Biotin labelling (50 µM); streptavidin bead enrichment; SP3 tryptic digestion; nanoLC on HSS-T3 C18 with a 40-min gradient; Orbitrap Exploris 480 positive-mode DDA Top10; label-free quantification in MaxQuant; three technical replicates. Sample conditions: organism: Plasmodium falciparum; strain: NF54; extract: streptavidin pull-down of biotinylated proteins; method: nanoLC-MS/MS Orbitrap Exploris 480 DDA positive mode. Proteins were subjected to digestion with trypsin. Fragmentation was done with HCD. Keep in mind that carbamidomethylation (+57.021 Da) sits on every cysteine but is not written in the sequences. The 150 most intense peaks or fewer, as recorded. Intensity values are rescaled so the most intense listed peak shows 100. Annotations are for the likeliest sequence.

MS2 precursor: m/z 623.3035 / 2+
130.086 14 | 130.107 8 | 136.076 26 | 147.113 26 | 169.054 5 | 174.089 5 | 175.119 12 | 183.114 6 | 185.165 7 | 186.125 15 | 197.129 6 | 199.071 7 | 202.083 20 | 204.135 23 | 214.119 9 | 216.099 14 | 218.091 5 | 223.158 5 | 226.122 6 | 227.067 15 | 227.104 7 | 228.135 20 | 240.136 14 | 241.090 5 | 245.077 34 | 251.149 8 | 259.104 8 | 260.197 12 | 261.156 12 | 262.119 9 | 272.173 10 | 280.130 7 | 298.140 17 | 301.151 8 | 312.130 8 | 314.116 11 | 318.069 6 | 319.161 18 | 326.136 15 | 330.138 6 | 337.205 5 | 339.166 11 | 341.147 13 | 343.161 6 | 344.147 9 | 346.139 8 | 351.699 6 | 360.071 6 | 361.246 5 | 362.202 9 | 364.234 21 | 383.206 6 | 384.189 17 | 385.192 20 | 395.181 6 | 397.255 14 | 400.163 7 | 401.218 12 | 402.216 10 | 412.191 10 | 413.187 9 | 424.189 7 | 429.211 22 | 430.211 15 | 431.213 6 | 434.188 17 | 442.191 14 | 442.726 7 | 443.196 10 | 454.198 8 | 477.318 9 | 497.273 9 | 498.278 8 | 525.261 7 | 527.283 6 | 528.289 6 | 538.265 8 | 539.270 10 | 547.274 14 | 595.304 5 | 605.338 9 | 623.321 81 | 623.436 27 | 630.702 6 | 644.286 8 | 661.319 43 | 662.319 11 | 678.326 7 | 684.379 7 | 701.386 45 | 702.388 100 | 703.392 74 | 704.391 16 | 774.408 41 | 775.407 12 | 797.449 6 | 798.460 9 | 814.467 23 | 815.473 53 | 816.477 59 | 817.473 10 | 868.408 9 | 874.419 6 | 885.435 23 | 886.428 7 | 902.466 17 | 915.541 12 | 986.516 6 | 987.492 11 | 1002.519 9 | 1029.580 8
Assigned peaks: 147.113: y1, 204.135: y2, 319.161: y3, 434.188: y4, 547.274: y5, 661.319: y6, 774.408: y7, 902.466: y8, 245.077: b2, 344.147: b3, 130.086: y1-17, 186.125: y2-18, 301.151: y3-18, 644.286: y6-17, 885.435: y8-17, 442.726: y8-18^2, 227.067: b2-18, 326.136: b3-18, 454.198: b4-18, 343.161: int DVQ, 662.319: y6 iso1, 775.407: y7 iso1
Proposed sequence: EDVQINLDDGK, near certain
Elemental formula: C51H84N14O22
Precursor error: +3.2 ppm
Matched intensity: 24%
Cleavages seen: 9 of 10
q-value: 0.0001
Probable co-eluting peptide: AGSNVLPENTLK [z=2] - 216.099: b3, 260.197: y2, 361.246: y3, 429.211: b5, 701.386: y6, 814.467: y7